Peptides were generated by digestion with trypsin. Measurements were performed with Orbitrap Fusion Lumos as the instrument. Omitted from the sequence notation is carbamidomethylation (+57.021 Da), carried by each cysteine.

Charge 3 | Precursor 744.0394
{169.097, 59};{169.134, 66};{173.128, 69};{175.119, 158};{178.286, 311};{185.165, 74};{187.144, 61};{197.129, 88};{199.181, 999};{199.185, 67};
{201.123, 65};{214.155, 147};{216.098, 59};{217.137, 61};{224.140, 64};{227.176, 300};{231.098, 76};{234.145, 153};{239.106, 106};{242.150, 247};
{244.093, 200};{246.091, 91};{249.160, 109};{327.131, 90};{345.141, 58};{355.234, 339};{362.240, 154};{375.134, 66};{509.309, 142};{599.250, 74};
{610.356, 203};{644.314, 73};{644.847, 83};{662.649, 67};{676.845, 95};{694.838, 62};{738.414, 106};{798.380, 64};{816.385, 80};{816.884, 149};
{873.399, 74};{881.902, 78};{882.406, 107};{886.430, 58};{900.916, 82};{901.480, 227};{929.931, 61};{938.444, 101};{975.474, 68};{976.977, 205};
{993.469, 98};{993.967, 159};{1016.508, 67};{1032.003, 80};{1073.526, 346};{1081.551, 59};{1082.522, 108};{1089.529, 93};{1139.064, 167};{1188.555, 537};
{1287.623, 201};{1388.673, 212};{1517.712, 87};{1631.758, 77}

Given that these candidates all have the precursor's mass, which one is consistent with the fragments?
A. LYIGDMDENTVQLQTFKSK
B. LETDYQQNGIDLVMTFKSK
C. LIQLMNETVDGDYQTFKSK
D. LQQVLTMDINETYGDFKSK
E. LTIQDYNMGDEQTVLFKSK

Chosen: C (LIQLMNETVDGDYQTFKSK). Number of matched b and y ions: 5 for A, 4 for B, 20 for C, 5 for D and 3 for E.

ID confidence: 0.99
Annotated peaks: 234.145: y_2; 362.240: y_3; 509.309: y_4; 610.356: y_5; 738.414: y_6; 901.480: y_7; 1016.508: y_8; 1073.526: y_9; 1188.555: y_10; 1287.623: y_11; 644.314: y_11(2+); 1388.673: y_12; 694.838: y_12(2+); 1517.712: y_13; 1631.758: y_14; 816.385: y_14(2+); 881.902: y_15(2+); 938.444: y_16(2+); 227.176: b_2; 355.234: b_3; 929.931: y_16-NH3(2+); 993.469: y_17-H2O(2+); 993.967: y_17-NH3(2+); 199.181: a_2; 173.128: int(TV-CO); 201.123: int(TV); 214.155: int(IQ-CO); 216.098: int(NE-CO); 231.098: int(ET); 242.150: int(IQ); 244.093: int(NE); 246.091: int(MN); 327.131: int(NET-H2O); 345.141: int(NET); 375.134: int(MNE); 816.884: y_14(2+)+i; 882.406: y_15(2+)+i